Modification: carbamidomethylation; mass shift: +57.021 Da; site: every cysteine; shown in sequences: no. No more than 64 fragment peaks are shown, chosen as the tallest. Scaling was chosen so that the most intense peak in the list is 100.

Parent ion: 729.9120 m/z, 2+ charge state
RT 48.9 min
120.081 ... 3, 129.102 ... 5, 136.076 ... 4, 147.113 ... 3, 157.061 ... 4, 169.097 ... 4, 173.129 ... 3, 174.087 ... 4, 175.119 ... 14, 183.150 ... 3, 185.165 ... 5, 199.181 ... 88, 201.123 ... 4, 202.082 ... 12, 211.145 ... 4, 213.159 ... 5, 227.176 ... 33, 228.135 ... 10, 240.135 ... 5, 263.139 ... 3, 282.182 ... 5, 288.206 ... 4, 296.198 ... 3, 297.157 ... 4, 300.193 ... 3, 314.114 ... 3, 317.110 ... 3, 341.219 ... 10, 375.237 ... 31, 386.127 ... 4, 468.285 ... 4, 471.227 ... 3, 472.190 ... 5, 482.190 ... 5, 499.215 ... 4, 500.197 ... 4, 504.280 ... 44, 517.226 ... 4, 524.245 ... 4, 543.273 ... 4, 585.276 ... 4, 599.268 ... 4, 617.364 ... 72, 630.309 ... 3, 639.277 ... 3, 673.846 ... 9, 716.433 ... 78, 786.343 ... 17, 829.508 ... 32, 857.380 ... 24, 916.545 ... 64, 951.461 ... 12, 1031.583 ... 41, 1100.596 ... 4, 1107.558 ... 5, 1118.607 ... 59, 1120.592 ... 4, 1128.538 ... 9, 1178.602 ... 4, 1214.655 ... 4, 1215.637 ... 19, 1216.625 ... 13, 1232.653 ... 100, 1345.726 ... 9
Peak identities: 175.119 [y1], 288.206 [y2], 375.237 [y3], 504.280 [y4], 617.364 [y5], 716.433 [y6], 829.508 [y7], 916.545 [y8], 1031.583 [y9], 1118.607 [y10], 1232.653 [y11], 1345.726 [y12], 227.176 [b2], 341.219 [b3], 543.273 [b5], 630.309 [b6], 1100.596 [y10-H2O], 1214.655 [y11-H2O], 1215.637 [y11-NH3], 199.181 [a2], 173.129 [internal SL-CO], 174.087 [internal NS-CO], 185.165 [internal LV-CO], 201.123 [internal SL], 202.082 [internal NS], 213.159 [internal LV], 228.135 [internal LN], 282.182 [internal SLV-H2O], 300.193 [internal SLV], 317.110 [internal NSD]
Proposed peptide: LLNSDSLVIESLR (confidence 99%)
Mods: none; Calculated monoisotopic mass: 1457.8090 Da; Precursor mass error: +0.3 ppm; Intensity explained: 80%; Organism: Homo sapiens; Observed mass: 1457.809 Da; Stretches of unproven order: none

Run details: The origin of the sample is Homo sapiens. Fragmented using HCD.